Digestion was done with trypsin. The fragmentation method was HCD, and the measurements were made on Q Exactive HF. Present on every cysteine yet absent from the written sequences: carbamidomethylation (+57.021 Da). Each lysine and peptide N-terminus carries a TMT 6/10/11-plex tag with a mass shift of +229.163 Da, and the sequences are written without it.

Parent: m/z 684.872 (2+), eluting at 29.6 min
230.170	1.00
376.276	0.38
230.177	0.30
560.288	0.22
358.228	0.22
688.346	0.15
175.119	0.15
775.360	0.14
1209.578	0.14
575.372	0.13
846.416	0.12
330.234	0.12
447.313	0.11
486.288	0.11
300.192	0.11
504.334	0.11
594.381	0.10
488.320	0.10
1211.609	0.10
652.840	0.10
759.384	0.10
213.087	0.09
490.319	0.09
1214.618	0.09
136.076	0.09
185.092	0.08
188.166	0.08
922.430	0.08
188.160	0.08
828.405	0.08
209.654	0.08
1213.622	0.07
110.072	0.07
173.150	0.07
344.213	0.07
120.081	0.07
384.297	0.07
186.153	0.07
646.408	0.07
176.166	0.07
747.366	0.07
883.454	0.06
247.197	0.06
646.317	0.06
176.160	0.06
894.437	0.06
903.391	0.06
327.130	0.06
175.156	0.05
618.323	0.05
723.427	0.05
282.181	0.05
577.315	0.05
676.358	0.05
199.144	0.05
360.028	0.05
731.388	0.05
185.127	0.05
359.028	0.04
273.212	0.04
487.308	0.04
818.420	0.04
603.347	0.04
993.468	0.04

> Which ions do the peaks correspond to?
120.081 Imm-F
230.170 cleaved tag
330.234 a1
358.228 b1
376.276 y1
447.313 y2
486.288 b2
594.381 y3
618.323 a3
646.317 b3
676.358 precursor-NH3^2+
723.427 y4
747.366 a4
775.360 b4
883.454 y5
894.437 a5
922.430 b5
993.468 b6

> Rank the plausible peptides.
1. QQCEFAK | almost certain, 99%
Further peaks fit a co-eluting peptide: NTDQASMPDNTAAQK [z=3] - y2 504.334, b3 560.288, y3 575.372, y4 646.408, b4 688.346, b5 759.384, b6 846.416